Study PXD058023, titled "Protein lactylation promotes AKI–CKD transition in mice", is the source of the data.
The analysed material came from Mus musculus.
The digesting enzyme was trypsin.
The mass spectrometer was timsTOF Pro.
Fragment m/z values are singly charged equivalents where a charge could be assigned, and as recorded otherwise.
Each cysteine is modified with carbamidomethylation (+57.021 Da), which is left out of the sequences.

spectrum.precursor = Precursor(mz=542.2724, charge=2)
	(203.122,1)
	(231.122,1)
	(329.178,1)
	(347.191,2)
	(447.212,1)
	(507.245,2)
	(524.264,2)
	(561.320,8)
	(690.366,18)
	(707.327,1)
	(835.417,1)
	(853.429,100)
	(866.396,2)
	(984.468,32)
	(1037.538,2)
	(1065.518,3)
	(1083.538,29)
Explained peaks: y6 at 853.429, y7 at 984.468, prec at 1083.538, y5 at 690.366, y4 at 561.320, y3 at 347.191, b6 at 866.396, int(YEK(hib)) at 507.245, y3-H2O at 329.178, y6-H2O at 835.417, a2 at 203.122
Candidate peptides:
* VMYEK(hib)EAK (confidence 90%)
PTMs: hydroxyisobutyrylation on K5; Mass error: -1.4 ppm; Matched intensity: 95%; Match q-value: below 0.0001; Species: Mus musculus; Neutral mass: 1082.530 Da